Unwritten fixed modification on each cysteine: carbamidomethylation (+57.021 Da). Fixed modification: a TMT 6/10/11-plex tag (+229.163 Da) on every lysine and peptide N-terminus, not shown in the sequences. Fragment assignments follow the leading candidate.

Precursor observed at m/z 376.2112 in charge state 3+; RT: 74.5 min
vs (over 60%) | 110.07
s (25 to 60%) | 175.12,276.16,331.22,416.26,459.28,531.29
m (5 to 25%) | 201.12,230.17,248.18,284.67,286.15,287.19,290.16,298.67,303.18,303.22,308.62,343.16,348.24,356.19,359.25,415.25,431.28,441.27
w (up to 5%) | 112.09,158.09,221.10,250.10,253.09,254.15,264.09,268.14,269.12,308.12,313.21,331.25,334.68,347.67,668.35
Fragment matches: {"175.12": "y1 +R", "303.18": "y2 +Q", "416.26": "y3 +I", "531.29": "y4 +D", "668.35": "y5 +H", "334.68": "y5 2+", "331.22": "b1 +T", "459.28": "b2 +Q", "298.67": "b3 2+ +H", "356.19": "b4 2+ +D", "158.09": "y1-NH3", "286.15": "y2-NH3", "441.27": "b2-H2O", "290.16": "b3-NH3 2+", "347.67": "b4-NH3 2+", "303.22": "a1", "431.28": "a2", "253.09": "int HD", "110.07": "imm. H", "112.09": "imm. R-NH3", "230.17": "tag ion"}
Call: TQHDIQR
Estimated probability: 99%
Modifications: only the fixed ones
Elemental formula: C44[13C]4H80N15[15N]O15
Explained intensity: 71%
Precursor neutral mass: 1125.612 Da

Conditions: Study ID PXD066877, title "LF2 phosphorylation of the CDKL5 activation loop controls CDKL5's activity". The sample material stems from Chlamydomonas reinhardtii. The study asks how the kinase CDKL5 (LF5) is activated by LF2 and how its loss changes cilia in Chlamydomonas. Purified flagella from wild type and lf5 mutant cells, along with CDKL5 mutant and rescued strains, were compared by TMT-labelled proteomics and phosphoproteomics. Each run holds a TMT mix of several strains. Recorded for this sample: method: TMT 6-plex, Q Exactive Plus. The proteins underwent trypsin digestion. Fragmented using HCD.